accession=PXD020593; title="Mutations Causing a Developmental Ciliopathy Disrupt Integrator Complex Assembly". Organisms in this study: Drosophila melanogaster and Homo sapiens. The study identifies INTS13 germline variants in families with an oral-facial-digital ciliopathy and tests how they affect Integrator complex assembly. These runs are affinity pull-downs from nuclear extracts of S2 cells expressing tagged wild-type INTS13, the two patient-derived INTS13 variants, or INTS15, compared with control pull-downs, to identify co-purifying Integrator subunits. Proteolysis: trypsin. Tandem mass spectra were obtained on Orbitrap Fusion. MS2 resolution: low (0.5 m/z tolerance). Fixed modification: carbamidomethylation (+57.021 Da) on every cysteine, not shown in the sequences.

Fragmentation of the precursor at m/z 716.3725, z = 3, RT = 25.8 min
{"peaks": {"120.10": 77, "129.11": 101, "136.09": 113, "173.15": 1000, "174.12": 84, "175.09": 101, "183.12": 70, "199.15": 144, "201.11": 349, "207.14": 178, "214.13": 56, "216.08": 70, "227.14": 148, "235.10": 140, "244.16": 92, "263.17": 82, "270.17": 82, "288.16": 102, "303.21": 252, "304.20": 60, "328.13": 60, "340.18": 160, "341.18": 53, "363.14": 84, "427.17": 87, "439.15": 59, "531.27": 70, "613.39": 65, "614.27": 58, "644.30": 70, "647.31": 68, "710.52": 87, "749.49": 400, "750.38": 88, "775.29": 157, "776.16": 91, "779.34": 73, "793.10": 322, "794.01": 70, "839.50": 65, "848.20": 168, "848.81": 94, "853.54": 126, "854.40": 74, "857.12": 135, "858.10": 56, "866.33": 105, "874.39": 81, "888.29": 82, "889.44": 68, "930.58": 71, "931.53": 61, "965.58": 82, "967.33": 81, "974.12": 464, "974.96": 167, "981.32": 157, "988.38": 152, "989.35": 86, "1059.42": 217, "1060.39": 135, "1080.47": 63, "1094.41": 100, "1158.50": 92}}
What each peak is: 120.10: immonium F, 173.15: a2, 175.09: y1, 183.12: b2-H2O, 201.11: b2, 270.17: b3-H2O, 288.16: b3, 303.21: y2, 531.27: y4, 644.30: y11++, 710.52: p-H2O+++, 749.49: y13++, 775.29: y6, 776.16: y6 M+1, 793.10: y14++, 857.12: y15++, 874.39: y7, 930.58: y16++, 974.12: y17++, 988.38: y8, 989.35: y8 M+1, 1059.42: y9, 1060.39: y9 M+1, 1158.50: y10
Interpretation: TVSFQSPIEVANVEDIDKR
Confidence: near certain
Close rivals: none
Molecular formula: C93H151N25O33; Precursor mass error: +2.4 ppm; Cleavages seen: 14 of 18; Species: Drosophila melanogaster; Observed mass: 2146.096 Da